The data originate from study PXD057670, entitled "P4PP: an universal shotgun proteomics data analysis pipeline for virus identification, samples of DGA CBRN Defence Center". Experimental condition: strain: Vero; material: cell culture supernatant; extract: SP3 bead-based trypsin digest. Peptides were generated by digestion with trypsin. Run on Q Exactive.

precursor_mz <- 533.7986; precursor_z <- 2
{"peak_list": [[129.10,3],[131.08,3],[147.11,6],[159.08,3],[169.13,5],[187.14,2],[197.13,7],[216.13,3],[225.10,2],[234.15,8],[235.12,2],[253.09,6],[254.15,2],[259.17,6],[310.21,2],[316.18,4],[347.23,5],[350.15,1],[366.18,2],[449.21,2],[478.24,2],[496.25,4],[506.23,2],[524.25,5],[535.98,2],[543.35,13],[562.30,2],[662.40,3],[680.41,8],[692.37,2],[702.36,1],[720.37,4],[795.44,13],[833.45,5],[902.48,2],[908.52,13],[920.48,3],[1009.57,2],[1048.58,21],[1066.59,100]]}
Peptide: GTIDHPVLSK [almost certain, 99%]
Modified residues: none
Elemental formula: C47H79N13O15
Share of listed intensity explained: 78%
Peak annotations: 131.08 (a2); 147.11 (y1); 159.08 (b2); 216.13 (y2-H2O); 234.15 (y2); 254.15 (b3-H2O); 310.21 (int. PVL); 347.23 (y3); 350.15 (int. DHP); 366.18 (int. IDH); 449.21 (int. DHPV); 496.25 (a5); 506.23 (b5-H2O); 524.25 (b5); 543.35 (y5); 662.40 (y6-H2O); 680.41 (y6); 692.37 (a7); 702.36 (b7-H2O); 720.37 (b7); 795.44 (y7); 833.45 (b8); 902.48 (b9-H2O); 908.52 (y8); 920.48 (b9); 1009.57 (y9); 1066.59 (precursor)